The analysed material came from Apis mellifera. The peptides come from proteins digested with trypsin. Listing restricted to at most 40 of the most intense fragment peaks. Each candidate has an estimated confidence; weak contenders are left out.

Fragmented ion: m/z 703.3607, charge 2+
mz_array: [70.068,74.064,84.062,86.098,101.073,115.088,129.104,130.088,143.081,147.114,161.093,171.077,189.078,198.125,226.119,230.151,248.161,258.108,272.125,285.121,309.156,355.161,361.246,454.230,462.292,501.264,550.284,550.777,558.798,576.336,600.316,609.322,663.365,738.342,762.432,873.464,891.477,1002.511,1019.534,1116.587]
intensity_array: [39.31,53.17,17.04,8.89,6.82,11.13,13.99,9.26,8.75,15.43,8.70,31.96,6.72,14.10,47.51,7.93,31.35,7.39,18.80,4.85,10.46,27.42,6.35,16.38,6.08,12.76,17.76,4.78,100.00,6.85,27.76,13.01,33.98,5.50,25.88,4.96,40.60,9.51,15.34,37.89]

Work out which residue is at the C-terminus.
Lysine, K.

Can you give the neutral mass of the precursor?
1404.707 Da = 2 × (m/z − 1.00728).

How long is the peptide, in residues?
13 residues long.

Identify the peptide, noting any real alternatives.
{"TSTPQEVSNTITK": "99%"}

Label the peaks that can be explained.
147.114 = y1, 248.161 = y2, 361.246 = y3, 462.292 = y4, 576.336 = y5, 663.365 = y6, 762.432 = y7, 891.477 = y8, 1019.534 = y9, 1116.587 = y10, 558.798 = y10^2, 609.322 = y11^2, 129.104 = y1-H2O, 130.088 = y1-NH3, 230.151 = y2-H2O, 873.464 = y8-H2O, 1002.511 = y9-NH3, 501.264 = y9-H2O^2, 550.284 = y10-NH3^2, 600.316 = y11-H2O^2, 171.077 = b2-H2O, 272.125 = b3-H2O, 161.093 = a2, 198.125 = PQ-CO internal, 226.119 = PQ internal, 258.108 = QE internal, 355.161 = PQE internal, 454.230 = PQEV internal, 86.098 = immonium L/I, 101.073 = immonium Q, 550.777 = y10-NH3^2 13C

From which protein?
aldehyde dehydrogenase (NAD(+)) (411140, A0A7M7R8K7), residues 68 to 80.

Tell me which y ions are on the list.
y1, y2, y3, y4, y5, y6, y7, y8, y9, y10 and y11.

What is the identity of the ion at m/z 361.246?
The peak at m/z 361.246 is assigned to y3, which represents the last 3 residues (ITK), charge 1+.

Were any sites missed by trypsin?
No, none.